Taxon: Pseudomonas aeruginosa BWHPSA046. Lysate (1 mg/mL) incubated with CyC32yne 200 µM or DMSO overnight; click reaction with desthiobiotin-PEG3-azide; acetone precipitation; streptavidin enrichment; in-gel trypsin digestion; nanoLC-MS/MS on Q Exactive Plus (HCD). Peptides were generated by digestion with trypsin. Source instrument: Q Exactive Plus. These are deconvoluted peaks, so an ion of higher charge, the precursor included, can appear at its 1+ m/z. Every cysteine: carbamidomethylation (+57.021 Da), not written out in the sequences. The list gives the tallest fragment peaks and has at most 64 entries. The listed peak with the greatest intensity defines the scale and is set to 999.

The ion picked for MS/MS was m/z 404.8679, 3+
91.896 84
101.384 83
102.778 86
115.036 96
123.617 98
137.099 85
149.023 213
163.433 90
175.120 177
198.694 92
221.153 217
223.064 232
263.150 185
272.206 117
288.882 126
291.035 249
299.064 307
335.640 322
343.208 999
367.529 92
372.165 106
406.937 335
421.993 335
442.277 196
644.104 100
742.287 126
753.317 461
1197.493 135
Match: M(+15.99)RHDNTVPAR
Posterior probability: 0.90
Next best: n/a
Modifications: oxidation on M1; Formula: C48H81N19O16S; Mass error: -0.9 ppm; Matched intensity: 38%; Backbone bonds with an ion: 4 of 9
Explained peaks:
175.120: y1
335.640: b5^2
343.208: y3
442.277: y4
753.317: b6-H2O